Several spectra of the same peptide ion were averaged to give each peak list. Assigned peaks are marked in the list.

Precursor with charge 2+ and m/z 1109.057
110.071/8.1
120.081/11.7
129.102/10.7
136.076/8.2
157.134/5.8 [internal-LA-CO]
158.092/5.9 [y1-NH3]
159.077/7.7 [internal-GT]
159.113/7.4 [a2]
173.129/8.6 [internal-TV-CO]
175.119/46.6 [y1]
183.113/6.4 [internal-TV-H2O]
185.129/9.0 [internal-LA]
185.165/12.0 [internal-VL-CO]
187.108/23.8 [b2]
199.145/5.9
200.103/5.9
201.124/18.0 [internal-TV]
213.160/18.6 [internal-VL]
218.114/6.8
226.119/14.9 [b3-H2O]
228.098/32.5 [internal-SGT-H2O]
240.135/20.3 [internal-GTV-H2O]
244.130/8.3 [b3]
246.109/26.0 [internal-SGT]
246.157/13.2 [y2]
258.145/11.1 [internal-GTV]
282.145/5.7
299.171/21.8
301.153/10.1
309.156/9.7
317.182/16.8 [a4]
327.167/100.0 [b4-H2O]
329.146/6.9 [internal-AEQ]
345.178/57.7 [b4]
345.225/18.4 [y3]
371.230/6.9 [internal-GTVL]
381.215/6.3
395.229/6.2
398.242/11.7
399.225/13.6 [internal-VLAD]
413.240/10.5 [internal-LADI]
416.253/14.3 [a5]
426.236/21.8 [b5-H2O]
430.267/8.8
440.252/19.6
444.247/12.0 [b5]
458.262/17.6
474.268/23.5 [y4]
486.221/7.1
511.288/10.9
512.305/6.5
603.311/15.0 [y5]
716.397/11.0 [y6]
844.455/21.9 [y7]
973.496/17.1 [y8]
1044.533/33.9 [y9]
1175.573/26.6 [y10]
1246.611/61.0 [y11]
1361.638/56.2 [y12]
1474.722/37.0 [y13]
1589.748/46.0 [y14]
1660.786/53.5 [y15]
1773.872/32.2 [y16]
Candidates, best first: {"VSGTVLADIDAMAEQIEEVAR": "99%"}
Modifications: none; Elemental formula: C93H157N25O35S; Calculated mass: 2216.0995 Da; Backbone bonds with an ion: 19 of 20; Protein: Cation efflux system protein CusA (cusA, P38054); Protein positions: 685-705; Species: Escherichia coli; Order taken from the database: V1-S2

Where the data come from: Species of origin: Escherichia coli. Peptide fragmentation: HCD.